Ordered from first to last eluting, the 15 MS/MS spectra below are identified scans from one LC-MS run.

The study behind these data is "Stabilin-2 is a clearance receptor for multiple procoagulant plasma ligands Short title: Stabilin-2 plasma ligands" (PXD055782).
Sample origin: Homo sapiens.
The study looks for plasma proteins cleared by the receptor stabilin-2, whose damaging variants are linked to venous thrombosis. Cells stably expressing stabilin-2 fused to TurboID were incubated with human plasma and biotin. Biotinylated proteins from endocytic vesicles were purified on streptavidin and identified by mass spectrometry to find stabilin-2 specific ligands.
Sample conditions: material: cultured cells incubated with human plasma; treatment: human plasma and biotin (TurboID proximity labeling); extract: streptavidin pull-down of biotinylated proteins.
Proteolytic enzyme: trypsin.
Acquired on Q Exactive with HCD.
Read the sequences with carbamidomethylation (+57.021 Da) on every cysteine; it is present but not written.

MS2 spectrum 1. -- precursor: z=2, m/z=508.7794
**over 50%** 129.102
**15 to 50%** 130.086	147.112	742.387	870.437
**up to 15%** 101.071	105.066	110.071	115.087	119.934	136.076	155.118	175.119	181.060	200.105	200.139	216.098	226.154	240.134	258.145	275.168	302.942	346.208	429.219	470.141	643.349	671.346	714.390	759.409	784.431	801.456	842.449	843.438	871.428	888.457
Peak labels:
| m/z | ion |
|---|---|
| 129.102 | y1-H2O |
| 147.112 | y1 |
| 130.086 | y1-NH3 |
| 742.387 | b7 |
| 870.437 | b8 |
| 671.346 | b6 |
| 101.071 | imm Q |
| 216.098 | b2 |
| 801.456 | y7 |
| 258.145 | y2-NH3 |
| 784.431 | y7-NH3 |
| 842.449 | a8 |
| 346.208 | y3 |
| 643.349 | a6 |
| 714.390 | a7 |
| 275.168 | y2 |
| 429.219 | b4 |
| 200.105 | internal AQ |
Suggested sequence: SQGRLEAQK (firm, 99%)
Modified residues: none; Molecular formula: C41H73N15O15; Cleavages seen: 5 of 8; Source protein: Nucleobindin-1 (NUCB1, Q02818); Observed mass: 1015.544 Da

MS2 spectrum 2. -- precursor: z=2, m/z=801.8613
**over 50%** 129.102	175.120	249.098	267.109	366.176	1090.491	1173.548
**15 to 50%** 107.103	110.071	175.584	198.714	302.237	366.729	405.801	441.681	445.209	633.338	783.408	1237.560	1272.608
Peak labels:
| m/z | ion |
|---|---|
| 249.098 | b2-H2O |
| 267.109 | b2 |
| 366.176 | b3 |
| 1173.548 | y10-CH4SO |
| 1090.491 | y9 |
| 175.120 | y1 |
| 633.338 | y5 |
| 1237.560 | y10 |
| 110.071 | imm H |
Suggested sequence: EHVM[Oxidation]NEVDTNKDR (good, 90%)
Modified residues: oxidation on M4; Molecular formula: C63H103N21O26S; Cleavages seen: 5 of 12; Source protein: Nucleobindin-2 (NUCB2, P80303); Observed mass: 1601.708 Da

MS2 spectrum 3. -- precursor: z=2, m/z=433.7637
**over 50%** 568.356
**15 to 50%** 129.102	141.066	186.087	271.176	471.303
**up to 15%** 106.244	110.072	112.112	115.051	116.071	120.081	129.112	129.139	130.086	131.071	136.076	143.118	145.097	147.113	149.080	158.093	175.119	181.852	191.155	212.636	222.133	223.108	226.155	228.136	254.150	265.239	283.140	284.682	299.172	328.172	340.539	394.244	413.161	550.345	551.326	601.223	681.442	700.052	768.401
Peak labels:
| m/z | ion |
|---|---|
| 568.356 | y5 |
| 186.087 | b3 |
| 471.303 | y4 |
| 271.176 | a4 |
| 175.119 | y1 |
| 284.682 | y5^2 |
| 551.326 | y5-NH3 |
| 394.244 | internal PPAK |
| 129.112 | imm R |
| 158.093 | a3 |
| 681.442 | y6 |
| 299.172 | b4 |
| 115.051 | b2 |
Suggested sequence: GGALPPAKR (firm, 99%)
Modified residues: none; Molecular formula: C38H67N13O10; Cleavages seen: 5 of 8; Source protein: Treacle protein (TCOF1, Q13428); Observed mass: 865.513 Da

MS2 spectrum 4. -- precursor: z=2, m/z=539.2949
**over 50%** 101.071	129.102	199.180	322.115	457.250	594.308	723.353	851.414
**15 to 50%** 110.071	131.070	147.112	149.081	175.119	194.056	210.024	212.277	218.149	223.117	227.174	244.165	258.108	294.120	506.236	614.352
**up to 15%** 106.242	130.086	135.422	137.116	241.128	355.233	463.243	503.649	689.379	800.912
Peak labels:
| m/z | ion |
|---|---|
| 457.250 | y4 |
| 199.180 | a2 |
| 101.071 | imm Q |
| 851.414 | y7 |
| 594.308 | y5 |
| 723.353 | y6 |
| 110.071 | imm H |
| 175.119 | y1 |
| 227.174 | b2 |
| 258.108 | internal QE |
| 355.233 | b3 |
Suggested sequence: LLQEHPNAR (firm, 99%)
Modified residues: none; Molecular formula: C46H76N16O14; Cleavages seen: 5 of 8; Source protein: C-type natriuretic peptide (NPPC, P23582); Observed mass: 1076.575 Da

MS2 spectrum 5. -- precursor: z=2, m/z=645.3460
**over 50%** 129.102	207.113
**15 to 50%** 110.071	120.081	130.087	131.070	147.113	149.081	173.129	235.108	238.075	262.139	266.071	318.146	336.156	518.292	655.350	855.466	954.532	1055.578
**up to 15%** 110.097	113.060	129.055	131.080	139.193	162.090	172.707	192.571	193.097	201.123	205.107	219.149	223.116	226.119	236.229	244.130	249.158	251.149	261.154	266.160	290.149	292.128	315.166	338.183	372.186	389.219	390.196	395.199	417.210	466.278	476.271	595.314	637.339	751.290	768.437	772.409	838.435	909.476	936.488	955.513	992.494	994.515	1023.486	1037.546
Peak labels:
| m/z | ion |
|---|---|
| 207.113 | a2 |
| 129.102 | y1-H2O |
| 855.466 | y7 |
| 235.108 | b2 |
| 110.071 | imm H |
| 120.081 | imm F |
| 318.146 | b3-H2O |
| 336.156 | b3 |
| 147.113 | y1 |
| 173.129 | internal TV-CO |
| 655.350 | y5 |
| 1055.578 | y9 |
| 130.087 | y1-NH3 |
| 954.532 | y8 |
| 518.292 | y4 |
| 266.160 | internal HK |
| 201.123 | internal TV |
| 261.154 | y2 |
| 466.278 | internal SLHK |
| 372.186 | y3-H2O |
| 390.196 | y3 |
| 838.435 | y7-NH3 |
| 251.149 | internal LH |
| 768.437 | y6 |
| 637.339 | y5-H2O |
| 772.409 | b7 |
| 244.130 | y2-NH3 |
| 417.210 | b4-H2O |
| 338.183 | internal SLH |
Suggested sequence: SFTVSLHKENK (firm, 99%)
Modified residues: none; Molecular formula: C57H92N16O18; Cleavages seen: 9 of 10; Source protein: UDP-glucose:glycoprotein glucosyltransferase 2 (UGGT2, Q9NYU1); Observed mass: 1288.677 Da

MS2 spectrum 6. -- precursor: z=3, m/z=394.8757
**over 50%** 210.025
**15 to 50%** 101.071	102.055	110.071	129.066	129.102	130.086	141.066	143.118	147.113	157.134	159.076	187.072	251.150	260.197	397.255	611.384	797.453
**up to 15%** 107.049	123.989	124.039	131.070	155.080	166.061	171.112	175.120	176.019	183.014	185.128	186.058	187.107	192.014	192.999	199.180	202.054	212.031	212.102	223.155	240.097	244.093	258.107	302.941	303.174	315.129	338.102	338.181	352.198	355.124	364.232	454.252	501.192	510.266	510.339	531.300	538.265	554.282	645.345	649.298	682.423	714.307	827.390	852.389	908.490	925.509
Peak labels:
| m/z | ion |
|---|---|
| 101.071 | a2 |
| 102.055 | imm E |
| 110.071 | imm H |
| 129.066 | b2 |
| 397.255 | y3 |
| 129.102 | y1-H2O |
| 147.113 | y1 |
| 611.384 | y5 |
| 130.086 | y1-NH3 |
| 797.453 | y7 |
| 260.197 | y2 |
| 510.339 | y4 |
| 240.097 | b3-H2O |
| 682.423 | y6 |
| 352.198 | internal TIH |
| 908.490 | y8-NH3 |
| 258.107 | b3 |
| 315.129 | internal GEQ |
| 501.192 | b5 |
| 454.252 | y8-H2O^2 |
| 364.232 | internal IHL |
| 925.509 | y8 |
Suggested sequence: AGEQDATIHLK (firm, 99%)
Modified residues: none; Molecular formula: C50H83N15O18; Cleavages seen: 9 of 10; Source protein: Neural cell adhesion molecule 1 (NCAM1, P13591); Observed mass: 1181.605 Da

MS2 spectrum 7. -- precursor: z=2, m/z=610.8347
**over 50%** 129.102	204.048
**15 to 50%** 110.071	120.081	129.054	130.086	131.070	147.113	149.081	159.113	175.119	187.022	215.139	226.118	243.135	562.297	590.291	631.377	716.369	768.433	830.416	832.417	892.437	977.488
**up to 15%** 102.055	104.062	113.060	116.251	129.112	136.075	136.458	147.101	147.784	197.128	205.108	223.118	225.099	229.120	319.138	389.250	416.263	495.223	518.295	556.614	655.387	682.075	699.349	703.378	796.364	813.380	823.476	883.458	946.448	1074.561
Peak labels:
| m/z | ion |
|---|---|
| 129.102 | y1-H2O |
| 110.071 | imm H |
| 147.113 | y1 |
| 130.086 | y1-NH3 |
| 590.291 | b5 |
| 832.417 | b7 |
| 631.377 | y5 |
| 562.297 | a5 |
| 768.433 | y6 |
| 197.128 | a2 |
| 883.458 | y7 |
| 703.378 | b6 |
| 946.448 | b8 |
| 518.295 | y4 |
| 102.055 | imm E |
| 389.250 | y3 |
| 1074.561 | b9 |
Suggested sequence: [Gln->pyro-Glu]-QLLDHLENKK (firm, 99%)
Modified residues: cyclisation to pyroglutamate on the N-terminus; Molecular formula: C54H89N15O17; Cleavages seen: 7 of 9; Source protein: UDP-glucose:glycoprotein glucosyltransferase 2 (UGGT2, Q9NYU1); Observed mass: 1219.655 Da

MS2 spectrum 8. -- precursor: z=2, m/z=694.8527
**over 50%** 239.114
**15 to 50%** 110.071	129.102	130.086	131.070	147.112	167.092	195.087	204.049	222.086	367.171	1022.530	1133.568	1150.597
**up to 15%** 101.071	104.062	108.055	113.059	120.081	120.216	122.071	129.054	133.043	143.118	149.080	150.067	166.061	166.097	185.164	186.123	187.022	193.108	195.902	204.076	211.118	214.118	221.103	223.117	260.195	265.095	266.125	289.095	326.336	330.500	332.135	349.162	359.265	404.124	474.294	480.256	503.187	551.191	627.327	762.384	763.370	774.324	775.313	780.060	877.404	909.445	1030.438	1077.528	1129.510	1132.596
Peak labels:
| m/z | ion |
|---|---|
| 239.114 | b2 |
| 367.171 | b3 |
| 110.071 | imm H |
| 147.112 | y1 |
| 1022.530 | y8 |
| 1133.568 | y9-NH3 |
| 130.086 | y1-NH3 |
| 129.102 | y1-H2O |
| 1150.597 | y9 |
| 260.195 | y2 |
| 211.118 | a2 |
| 909.445 | y7 |
| 1030.438 | b8 |
| 404.124 | internal CQD |
| 221.103 | b2-H2O |
| 120.081 | imm F |
| 480.256 | b4 |
| 359.265 | y3 |
| 762.384 | y6 |
| 627.327 | b5 |
| 551.191 | internal FCQD |
| 266.125 | internal HQ |
| 1132.596 | y9-H2O |
| 101.071 | imm Q |
| 1129.510 | b9 |
| 474.294 | y4 |
| 349.162 | b3-H2O |
| 289.095 | internal CQ |
| 133.043 | imm C(cam) |
Suggested sequence: THQLFCQDVLK (firm, 99%)
Modified residues: only the fixed ones; Molecular formula: C61H97N17O18S; Cleavages seen: 8 of 10; Source protein: UDP-glucose:glycoprotein glucosyltransferase 2 (UGGT2, Q9NYU1); Observed mass: 1387.691 Da

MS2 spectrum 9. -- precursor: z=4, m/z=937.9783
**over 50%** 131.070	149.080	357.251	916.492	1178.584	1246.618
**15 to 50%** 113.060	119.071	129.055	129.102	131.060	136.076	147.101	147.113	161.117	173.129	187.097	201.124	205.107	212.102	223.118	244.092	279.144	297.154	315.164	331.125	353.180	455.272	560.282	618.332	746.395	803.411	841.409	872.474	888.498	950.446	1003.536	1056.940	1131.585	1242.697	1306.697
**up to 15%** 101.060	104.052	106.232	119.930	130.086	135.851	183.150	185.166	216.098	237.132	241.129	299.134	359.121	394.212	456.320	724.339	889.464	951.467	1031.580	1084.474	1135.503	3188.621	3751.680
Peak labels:
| m/z | ion |
|---|---|
| 1246.618 | b11 |
| 357.251 | y3 |
| 916.492 | b8 |
| 1306.697 | y11 |
| 803.411 | b7 |
| 147.113 | y1 |
| 136.076 | imm Y |
| 297.154 | internal NSL-H2O |
| 746.395 | b6 |
| 315.164 | internal NSL |
| 1003.536 | b9 |
| 1242.697 | y11-CH4SO |
| 1131.585 | b10 |
| 129.102 | y1-H2O |
| 331.125 | internal SQD |
| 455.272 | b4 |
| 618.332 | b5 |
| 889.464 | y15^2 |
| 299.134 | internal PNS |
| 359.121 | internal DQD |
| 130.086 | y1-NH3 |
| 456.320 | y4 |
| 104.052 | imm M |
Suggested sequence: LRGQYQGLSQDPNSLSNLDQDLPNNM[Oxidation]IHQVPIK (good, 90%)
Modified residues: oxidation on M26; Molecular formula: C160H258N48O54S; Cleavages seen: 13 of 32; Source protein: UDP-glucose:glycoprotein glucosyltransferase 1 (UGGT1, Q9NYU2); Observed mass: 3747.884 Da

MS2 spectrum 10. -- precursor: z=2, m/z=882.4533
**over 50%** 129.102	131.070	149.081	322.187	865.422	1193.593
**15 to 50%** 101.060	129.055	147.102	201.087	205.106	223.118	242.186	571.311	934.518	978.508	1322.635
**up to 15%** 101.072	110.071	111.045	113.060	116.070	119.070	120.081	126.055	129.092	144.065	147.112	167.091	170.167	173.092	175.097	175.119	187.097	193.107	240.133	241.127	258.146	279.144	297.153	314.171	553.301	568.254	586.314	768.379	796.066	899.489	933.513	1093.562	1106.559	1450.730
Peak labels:
| m/z | ion |
|---|---|
| 865.422 | y7 |
| 322.187 | y2 |
| 1193.593 | y10 |
| 1322.635 | y11 |
| 201.087 | b2 |
| 978.508 | y8 |
| 242.186 | internal LK |
| 571.311 | b5 |
| 553.301 | b5-H2O |
| 1450.730 | y12 |
| 1106.559 | y9 |
| 568.254 | y4 |
| 899.489 | b8 |
| 175.119 | y1 |
| 120.081 | imm F |
| 101.072 | imm Q |
| 768.379 | y6 |
| 314.171 | b3 |
| 240.133 | internal KE-H2O |
| 258.146 | internal KE |
| 173.092 | a2 |
Suggested sequence: EALKESQLPTVMDFR (firm, 99%)
Modified residues: none; Molecular formula: C77H126N20O25S; Cleavages seen: 11 of 14; Source protein: Apolipoprotein B-100 (APOB, P04114); Observed mass: 1762.892 Da

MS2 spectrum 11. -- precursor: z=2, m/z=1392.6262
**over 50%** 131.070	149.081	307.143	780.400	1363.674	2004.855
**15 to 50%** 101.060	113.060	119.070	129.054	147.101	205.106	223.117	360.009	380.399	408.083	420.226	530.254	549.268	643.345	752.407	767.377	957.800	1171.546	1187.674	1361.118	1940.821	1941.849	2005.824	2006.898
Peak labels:
| m/z | ion |
|---|---|
| 780.400 | b8 |
| 307.143 | y2 |
| 2004.855 | y17 |
| 549.268 | y4 |
| 643.345 | b7 |
| 420.226 | y3 |
| 752.407 | a8 |
| 530.254 | b6 |
| 767.377 | y6 |
Suggested sequence: TSAAQAIHPGCGFLSENM[Oxidation]EFAELCK (good, 90%)
Modified residues: oxidation on M18; Molecular formula: C118H182N32O40S3; Cleavages seen: 7 of 24; Source protein: Methylcrotonoyl-CoA carboxylase subunit alpha, mitochondrial (MCCC1, Q96RQ3); Observed mass: 2783.238 Da

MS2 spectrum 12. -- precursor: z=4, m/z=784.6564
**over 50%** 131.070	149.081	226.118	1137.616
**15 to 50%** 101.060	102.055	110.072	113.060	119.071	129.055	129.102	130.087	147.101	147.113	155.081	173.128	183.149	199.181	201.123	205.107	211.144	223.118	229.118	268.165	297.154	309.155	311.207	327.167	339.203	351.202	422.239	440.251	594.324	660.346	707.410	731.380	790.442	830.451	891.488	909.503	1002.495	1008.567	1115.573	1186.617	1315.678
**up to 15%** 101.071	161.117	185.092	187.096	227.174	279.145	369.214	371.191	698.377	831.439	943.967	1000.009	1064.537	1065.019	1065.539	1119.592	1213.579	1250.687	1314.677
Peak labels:
| m/z | ion |
|---|---|
| 226.118 | internal PGA |
| 1137.616 | b12 |
| 155.081 | internal PG |
| 1002.495 | y10 |
| 327.167 | internal PGAT |
| 440.251 | b5 |
| 891.488 | b10-H2O |
| 731.380 | y7 |
| 268.165 | b3 |
| 422.239 | b5-H2O |
| 183.149 | a2 |
| 102.055 | imm E |
| 909.503 | b10 |
| 1186.617 | y12 |
| 594.324 | b7 |
| 830.451 | y8 |
| 1115.573 | y11 |
| 707.410 | b8 |
| 790.442 | b9-H2O |
| 211.144 | b2 |
| 1008.567 | b11 |
| 201.123 | internal TV |
| 173.128 | internal TV-CO |
| 129.102 | y1-H2O |
| 311.207 | a4 |
| 110.072 | imm H |
| 130.087 | y1-NH3 |
| 147.113 | y1 |
| 660.346 | y6 |
| 339.203 | b4 |
| 229.118 | internal VE |
| 1315.678 | y13 13C |
| 369.214 | internal TPGL |
| 1314.677 | y13 |
| 1000.009 | y19^2 |
| 101.071 | imm Q |
Suggested sequence: LPGATPGLTTVEIVTM[Oxidation]SHQALGDVAGRGNEK (good, 85%) or PLGATPGLTTVEIVTM[Oxidation]SHQALGDVAGRGNEK (speculative, 15%)
Modified residues: oxidation on M16; Molecular formula: C133H223N39O46S; Cleavages seen: 17 of 30; Source protein: Low-density lipoprotein receptor (LDLR, P01130); Observed mass: 3134.596 Da

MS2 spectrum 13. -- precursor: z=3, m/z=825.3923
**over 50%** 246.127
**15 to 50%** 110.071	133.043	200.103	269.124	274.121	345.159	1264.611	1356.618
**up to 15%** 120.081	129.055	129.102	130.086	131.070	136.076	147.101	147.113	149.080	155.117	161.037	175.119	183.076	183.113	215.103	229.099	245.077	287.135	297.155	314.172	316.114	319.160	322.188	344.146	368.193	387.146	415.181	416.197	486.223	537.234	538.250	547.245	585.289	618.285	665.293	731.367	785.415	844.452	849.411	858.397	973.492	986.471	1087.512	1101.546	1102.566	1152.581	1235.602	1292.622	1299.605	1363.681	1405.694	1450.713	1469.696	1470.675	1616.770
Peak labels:
| m/z | ion |
|---|---|
| 246.127 | a2 |
| 345.159 | b3 |
| 274.121 | b2 |
| 1356.618 | y13 |
| 110.071 | imm H |
| 269.124 | y5^2 |
| 200.103 | internal QA |
| 133.043 | a1 |
| 1292.622 | y13-CH4SO |
| 322.188 | internal HAI |
| 129.102 | y1-H2O |
| 120.081 | imm F |
| 316.114 | internal AED |
| 1299.605 | y12 |
| 147.113 | y1 |
| 1469.696 | y14 |
| 1616.770 | y15 |
| 416.197 | b4 |
| 1235.602 | y12-CH4SO |
| 849.411 | y8 |
| 415.181 | internal AEDV |
| 1087.512 | y10 |
| 319.160 | y3 |
| 344.146 | internal EDV |
| 215.103 | internal DV |
| 537.234 | y5 |
| 245.077 | internal ED |
| 785.415 | y8-CH4SO |
| 314.172 | internal DVV |
| 665.293 | y6 |
| 130.086 | y1-NH3 |
| 858.397 | b8 |
| 1470.675 | b14-H2O |
| 986.471 | y9 |
Suggested sequence: CLAAEDVVFIGPDTHAIQAM[Oxidation]GDK (firm, 99%)
Modified residues: oxidation on M20; Molecular formula: C106H168N28O36S2; Cleavages seen: 14 of 22; Source protein: Propionyl-CoA carboxylase alpha chain, mitochondrial (PCCA, P05165); Observed mass: 2473.155 Da

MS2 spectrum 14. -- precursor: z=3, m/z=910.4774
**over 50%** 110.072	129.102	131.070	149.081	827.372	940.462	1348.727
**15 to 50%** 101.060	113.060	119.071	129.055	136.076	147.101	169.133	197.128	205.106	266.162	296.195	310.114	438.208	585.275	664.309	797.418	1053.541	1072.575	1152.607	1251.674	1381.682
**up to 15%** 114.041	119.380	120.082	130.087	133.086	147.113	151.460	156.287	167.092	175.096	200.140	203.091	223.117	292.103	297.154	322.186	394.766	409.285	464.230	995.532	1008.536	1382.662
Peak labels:
| m/z | ion |
|---|---|
| 1348.727 | y12 |
| 940.462 | y8 |
| 110.072 | imm H |
| 827.372 | y7 |
| 1053.541 | y9 |
| 1152.607 | y10 |
| 585.275 | b5 |
| 438.208 | b4 |
| 169.133 | internal PV-CO |
| 664.309 | y6 |
| 197.128 | internal PV |
| 310.114 | b3 |
| 136.076 | imm Y |
| 296.195 | internal PVV |
| 1381.682 | b12 |
| 1251.674 | y11 |
| 266.162 | internal HK |
| 292.103 | b3-H2O |
| 120.082 | imm F |
| 464.230 | y4 |
Suggested sequence: GDHKFPTNKENLPVVILYAEMGTR (good, 90%)
Modified residues: none; Molecular formula: C122H193N33O36S; Cleavages seen: 11 of 23; Source protein: UDP-glucose:glycoprotein glucosyltransferase 2 (UGGT2, Q9NYU1); Observed mass: 2728.410 Da

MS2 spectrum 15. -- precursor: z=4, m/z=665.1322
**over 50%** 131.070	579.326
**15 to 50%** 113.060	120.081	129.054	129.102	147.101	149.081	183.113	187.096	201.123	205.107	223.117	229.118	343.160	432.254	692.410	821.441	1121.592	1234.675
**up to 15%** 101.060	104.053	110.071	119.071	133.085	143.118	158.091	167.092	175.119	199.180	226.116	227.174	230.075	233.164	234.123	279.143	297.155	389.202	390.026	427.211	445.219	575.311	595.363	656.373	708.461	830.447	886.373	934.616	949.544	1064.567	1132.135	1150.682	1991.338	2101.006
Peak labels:
| m/z | ion |
|---|---|
| 579.326 | y5 |
| 432.254 | y4 |
| 120.081 | imm F |
| 692.410 | y6 |
| 821.441 | y7 |
| 201.123 | a2 |
| 1121.592 | y10 |
| 229.118 | b2 |
| 1234.675 | y11 |
| 343.160 | b3 |
| 175.119 | y1 |
| 949.544 | y8 |
| 1064.567 | y9 |
| 158.091 | y1-NH3 |
Suggested sequence: LDNFINRPVKLIIGDKEIFGISR (firm, 99%)
Modified residues: none; Molecular formula: C122H201N33O33; Cleavages seen: 11 of 22; Source protein: Bifunctional ligase/repressor BirA (birA, P06709); Observed mass: 2656.500 Da